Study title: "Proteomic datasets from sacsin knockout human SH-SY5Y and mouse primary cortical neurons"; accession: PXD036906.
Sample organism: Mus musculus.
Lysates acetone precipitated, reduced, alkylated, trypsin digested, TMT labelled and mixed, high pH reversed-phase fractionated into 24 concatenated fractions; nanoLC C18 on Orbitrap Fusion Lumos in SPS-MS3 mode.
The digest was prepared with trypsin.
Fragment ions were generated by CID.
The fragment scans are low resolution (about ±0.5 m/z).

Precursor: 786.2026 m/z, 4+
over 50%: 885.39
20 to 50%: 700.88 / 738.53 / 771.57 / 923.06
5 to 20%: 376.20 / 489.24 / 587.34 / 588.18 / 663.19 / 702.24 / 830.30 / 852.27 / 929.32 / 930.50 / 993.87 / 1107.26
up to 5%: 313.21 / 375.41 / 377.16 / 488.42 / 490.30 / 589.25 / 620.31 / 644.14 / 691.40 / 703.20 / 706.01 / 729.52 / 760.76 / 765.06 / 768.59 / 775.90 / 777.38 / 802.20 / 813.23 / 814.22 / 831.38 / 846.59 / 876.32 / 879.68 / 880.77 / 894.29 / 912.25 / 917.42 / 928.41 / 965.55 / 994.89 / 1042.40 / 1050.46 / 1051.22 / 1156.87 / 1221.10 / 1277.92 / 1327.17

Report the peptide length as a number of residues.
The peptide is 26 residues long.

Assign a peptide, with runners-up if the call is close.
[TMT6plex]-REGVC[Carbamidomethyl]AASLPTTMGVVAGILVQNVLK[TMT6plex]
Match probability: 99%

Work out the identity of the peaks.
376.20	y1+
377.16	y1+ isotope
489.24	y2+
490.30	y2+ isotope
587.34	b9++
702.24	y4+
703.20	y4+ isotope
802.20	b13++
830.30	y5+
929.32	y6+
965.55	b17++
993.87	b18++
1050.46	b19++

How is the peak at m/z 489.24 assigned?
m/z 489.24 = y2+; the last 2 residues (LK), charge 1+.

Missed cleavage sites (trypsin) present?
1 skipped, after R1.